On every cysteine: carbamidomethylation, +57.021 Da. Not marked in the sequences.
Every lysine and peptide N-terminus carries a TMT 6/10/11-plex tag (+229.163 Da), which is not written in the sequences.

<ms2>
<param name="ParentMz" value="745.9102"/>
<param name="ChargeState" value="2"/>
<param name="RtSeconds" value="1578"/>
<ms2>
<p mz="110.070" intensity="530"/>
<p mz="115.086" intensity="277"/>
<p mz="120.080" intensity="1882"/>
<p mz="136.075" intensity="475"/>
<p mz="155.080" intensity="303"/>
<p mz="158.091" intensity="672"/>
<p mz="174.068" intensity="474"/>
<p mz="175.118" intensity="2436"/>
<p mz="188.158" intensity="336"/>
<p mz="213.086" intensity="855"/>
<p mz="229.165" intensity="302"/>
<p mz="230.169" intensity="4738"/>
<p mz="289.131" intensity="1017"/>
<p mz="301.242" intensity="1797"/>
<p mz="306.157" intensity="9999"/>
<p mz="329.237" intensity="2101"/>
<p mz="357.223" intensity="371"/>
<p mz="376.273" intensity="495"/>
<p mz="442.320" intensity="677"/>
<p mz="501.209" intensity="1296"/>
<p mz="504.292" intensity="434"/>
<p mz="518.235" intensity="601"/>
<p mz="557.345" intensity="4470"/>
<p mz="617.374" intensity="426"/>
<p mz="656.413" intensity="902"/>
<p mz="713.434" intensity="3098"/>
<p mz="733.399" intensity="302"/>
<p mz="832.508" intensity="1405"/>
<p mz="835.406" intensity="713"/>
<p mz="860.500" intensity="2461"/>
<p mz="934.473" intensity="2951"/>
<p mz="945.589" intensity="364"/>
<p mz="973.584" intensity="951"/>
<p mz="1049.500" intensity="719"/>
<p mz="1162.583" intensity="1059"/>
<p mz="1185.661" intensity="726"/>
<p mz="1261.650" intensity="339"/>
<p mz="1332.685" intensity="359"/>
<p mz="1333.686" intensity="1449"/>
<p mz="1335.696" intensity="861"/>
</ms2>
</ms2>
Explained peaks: 175.118 y1+ +R | 306.157 y2+ +M | 518.235 y4+ +PD | 835.406 y7+ +GFL | 934.473 y8+ +V | 1049.500 y9+ +D | 1162.583 y10+ +L | 329.237 b1+ +V | 442.320 b2+ +L | 557.345 b3+ +D | 656.413 b4+ +V | 713.434 b5+ +G | 860.500 b6+ +F | 973.584 b7+ +L | 1185.661 b9+ +PD | 158.091 y1-NH3+ | 289.131 y2-NH3+ | 501.209 y4-NH3+ | 301.242 a1+ | 832.508 a6+ | 945.589 a7+ | 213.086 PD internal | 120.080 immonium F | 230.169 tag ion
Peptide: VLDVGFLPDMR (99%)
Matched intensity: 86%

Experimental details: Cleavage enzyme: trypsin. The fragmentation method was HCD.